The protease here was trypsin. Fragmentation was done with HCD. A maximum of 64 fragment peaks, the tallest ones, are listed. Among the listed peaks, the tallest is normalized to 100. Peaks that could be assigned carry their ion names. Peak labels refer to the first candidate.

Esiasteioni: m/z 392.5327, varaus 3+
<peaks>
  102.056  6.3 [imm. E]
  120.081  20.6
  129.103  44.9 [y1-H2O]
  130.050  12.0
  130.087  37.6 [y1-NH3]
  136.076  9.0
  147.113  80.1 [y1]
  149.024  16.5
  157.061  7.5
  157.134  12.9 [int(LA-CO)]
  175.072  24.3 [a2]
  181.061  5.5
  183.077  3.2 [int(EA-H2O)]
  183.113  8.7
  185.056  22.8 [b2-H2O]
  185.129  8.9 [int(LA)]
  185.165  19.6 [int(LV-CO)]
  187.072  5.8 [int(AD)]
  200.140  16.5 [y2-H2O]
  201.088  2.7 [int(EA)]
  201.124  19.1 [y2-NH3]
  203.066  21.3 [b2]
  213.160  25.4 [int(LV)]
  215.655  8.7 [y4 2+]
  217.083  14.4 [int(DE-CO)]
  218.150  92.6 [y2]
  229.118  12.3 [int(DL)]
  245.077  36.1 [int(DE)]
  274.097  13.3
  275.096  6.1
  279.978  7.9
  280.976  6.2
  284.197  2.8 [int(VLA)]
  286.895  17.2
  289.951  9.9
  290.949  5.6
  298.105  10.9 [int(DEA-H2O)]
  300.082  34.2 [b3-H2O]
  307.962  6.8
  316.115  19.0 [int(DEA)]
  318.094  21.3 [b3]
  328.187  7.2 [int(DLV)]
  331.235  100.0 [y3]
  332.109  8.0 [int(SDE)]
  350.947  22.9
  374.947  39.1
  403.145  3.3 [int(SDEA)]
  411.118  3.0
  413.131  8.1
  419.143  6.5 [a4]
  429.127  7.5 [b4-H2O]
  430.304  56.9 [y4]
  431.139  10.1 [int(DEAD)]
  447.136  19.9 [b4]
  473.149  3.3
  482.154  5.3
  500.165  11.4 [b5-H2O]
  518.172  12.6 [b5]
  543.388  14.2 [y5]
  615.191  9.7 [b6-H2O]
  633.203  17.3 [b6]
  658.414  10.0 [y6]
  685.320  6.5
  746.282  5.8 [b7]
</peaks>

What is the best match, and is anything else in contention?
DSDEADLVLAK (prob. 0.99)

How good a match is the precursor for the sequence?
From the calculated m/z, 392.5312, an error of +3.8 ppm follows.

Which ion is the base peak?
m/z 331.235 is labelled y3, which refers to the last 3 residues (LAK), charge 1+.

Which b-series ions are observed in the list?
b2, b3, b4, b5, b6 and b7.